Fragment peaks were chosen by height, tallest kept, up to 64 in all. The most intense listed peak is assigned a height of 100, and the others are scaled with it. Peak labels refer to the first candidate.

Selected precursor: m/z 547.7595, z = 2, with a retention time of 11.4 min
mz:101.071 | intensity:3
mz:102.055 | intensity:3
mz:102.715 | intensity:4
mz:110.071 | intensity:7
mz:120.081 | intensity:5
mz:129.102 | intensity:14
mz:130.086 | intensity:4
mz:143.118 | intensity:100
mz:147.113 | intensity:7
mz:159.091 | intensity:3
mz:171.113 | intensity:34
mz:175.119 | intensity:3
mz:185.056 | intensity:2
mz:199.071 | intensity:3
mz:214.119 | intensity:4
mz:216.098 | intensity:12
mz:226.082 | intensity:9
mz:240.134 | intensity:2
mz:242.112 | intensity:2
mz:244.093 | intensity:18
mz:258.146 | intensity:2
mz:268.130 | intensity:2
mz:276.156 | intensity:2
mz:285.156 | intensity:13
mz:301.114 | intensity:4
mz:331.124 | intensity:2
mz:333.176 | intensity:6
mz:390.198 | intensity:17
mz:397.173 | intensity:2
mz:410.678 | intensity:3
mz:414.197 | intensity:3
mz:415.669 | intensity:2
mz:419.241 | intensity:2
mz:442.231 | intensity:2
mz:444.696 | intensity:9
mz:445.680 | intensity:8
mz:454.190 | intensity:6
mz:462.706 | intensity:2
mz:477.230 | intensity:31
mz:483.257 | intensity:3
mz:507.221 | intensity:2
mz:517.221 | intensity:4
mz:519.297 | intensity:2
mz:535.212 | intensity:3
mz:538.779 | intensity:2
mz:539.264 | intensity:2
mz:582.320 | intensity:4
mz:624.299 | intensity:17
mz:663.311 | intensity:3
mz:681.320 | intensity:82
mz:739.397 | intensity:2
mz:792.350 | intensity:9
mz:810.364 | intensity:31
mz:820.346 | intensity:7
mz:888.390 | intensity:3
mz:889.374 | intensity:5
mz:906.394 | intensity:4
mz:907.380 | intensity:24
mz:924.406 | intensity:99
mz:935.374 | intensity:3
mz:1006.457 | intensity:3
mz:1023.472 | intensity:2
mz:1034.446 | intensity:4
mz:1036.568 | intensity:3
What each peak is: a(2) at 143.118, y(9) at 924.406, y(7) at 681.320, b(2) at 171.113, y(5) at 477.230, y(8) at 810.364, y(9)-NH3 at 907.380, internal NE at 244.093, y(4) at 390.198, y(6) at 624.299, y(1)-H2O at 129.102, b(3) at 285.156, internal NE-CO at 216.098, y(8)-H2O at 792.350, internal NE-H2O at 226.082, y(1) at 147.113, b(5)-NH3 at 454.190, y(3) at 333.176, F immonium at 120.081, internal NEG at 301.114, y(9)-H2O at 906.394, internal VN at 214.119, y(1)-NH3 at 130.086, E immonium at 102.055, y(10)-NH3 at 1006.457, b(4) at 414.197, y(7)-H2O at 663.311, y(2)-H2O at 258.146, y(2) at 276.156, y(9)(2+) at 462.706, b(4)-NH3 at 397.173, internal SGGE at 331.124, b(3)-NH3 at 268.130, y(10) at 1023.472
First choice: AVNEGFSGGEK, very high
Molecular formula: C46H71N13O18
Precursor mass error: +0.4 ppm
Source protein: FeS assembly ATPase SufC (Amuc_0487, B2UNV5)
Residues: 140-150
Neutral mass: 1093.504 Da
Residues the ladder does not order: none

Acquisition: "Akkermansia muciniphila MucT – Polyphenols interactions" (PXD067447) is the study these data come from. This sample is of Akkermansia muciniphila ATCC BAA-835 origin. Experimental condition: strain: MucT (ATCC BAA-835); material: cells; medium: basal medium; treatment: vehicle control; time: 12 h. The digesting enzyme was trypsin. Fragmentation was carried out by HCD, with Orbitrap Exploris 480 as the instrument.